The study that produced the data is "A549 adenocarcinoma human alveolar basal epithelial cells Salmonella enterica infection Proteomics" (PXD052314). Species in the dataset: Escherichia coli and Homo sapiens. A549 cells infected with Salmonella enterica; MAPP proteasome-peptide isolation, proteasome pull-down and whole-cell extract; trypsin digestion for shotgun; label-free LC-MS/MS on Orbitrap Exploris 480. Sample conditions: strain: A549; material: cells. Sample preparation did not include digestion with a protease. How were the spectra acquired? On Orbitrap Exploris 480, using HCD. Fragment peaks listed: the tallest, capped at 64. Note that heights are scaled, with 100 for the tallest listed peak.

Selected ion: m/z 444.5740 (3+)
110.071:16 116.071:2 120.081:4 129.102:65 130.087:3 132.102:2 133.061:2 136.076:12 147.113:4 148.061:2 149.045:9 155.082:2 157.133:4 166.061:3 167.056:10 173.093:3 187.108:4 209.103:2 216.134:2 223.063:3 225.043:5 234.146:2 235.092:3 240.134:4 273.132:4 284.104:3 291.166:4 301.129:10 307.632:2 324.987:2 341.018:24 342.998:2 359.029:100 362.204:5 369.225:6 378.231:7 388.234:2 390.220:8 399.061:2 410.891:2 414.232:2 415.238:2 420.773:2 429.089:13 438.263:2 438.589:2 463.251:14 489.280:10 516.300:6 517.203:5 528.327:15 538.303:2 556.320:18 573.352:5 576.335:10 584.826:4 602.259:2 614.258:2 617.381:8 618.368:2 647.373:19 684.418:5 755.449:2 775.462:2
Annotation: y4 = 489.280, y5 +K = 617.381, y9++ = 516.300, y10++ +H = 584.826, y10+++ = 390.220, b2 +YH = 301.129, b5 +AET = 602.259, a2 = 273.132, immonium H = 110.071, immonium Y = 136.076
Peptide candidates:
1. YHAETIKNVRT | probable
Modified residues: none
Chemical formula: C58H94N18O18
Calculated mass: 1330.6993 Da
Precursor error: +0.6 ppm
Intensity explained: 16%
Backbone bonds with an ion: 5 of 10
Organism: Homo sapiens